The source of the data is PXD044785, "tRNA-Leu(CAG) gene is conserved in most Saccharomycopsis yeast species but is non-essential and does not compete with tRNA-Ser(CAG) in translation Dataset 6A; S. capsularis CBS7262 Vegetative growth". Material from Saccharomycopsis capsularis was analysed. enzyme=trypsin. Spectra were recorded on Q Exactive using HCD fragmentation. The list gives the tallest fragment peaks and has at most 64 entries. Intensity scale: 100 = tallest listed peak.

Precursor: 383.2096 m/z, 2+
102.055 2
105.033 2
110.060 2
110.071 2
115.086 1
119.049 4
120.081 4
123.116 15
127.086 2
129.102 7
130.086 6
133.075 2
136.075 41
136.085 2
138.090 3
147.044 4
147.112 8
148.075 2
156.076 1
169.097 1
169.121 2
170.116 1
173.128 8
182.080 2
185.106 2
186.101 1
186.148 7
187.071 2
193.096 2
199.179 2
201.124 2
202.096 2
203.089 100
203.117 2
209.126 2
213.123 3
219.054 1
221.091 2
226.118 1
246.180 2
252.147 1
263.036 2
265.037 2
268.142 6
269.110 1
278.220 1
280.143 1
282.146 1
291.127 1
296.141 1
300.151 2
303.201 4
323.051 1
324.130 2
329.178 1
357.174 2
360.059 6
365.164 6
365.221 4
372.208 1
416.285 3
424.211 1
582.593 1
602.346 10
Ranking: {"YGEIGVK": "98%"}
Theoretical neutral mass: 764.4069 Da
Precursor mass error: -2.9 ppm
Cleavages seen: 6 of 6
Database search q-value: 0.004
Measured neutral mass: 764.405 Da
Marked peaks:
| m/z | ion |
|---|---|
| 102.06 | Imm-E |
| 129.10 | y1-H2O |
| 130.09 | y1-NH3 |
| 136.08 | Imm-Y |
| 147.11 | y1 |
| 193.10 | a2 |
| 221.09 | b2 |
| 246.18 | y2 |
| 303.20 | y3 |
| 357.17 | int. GEIG |
| 416.29 | y4 |
| 602.35 | y6 |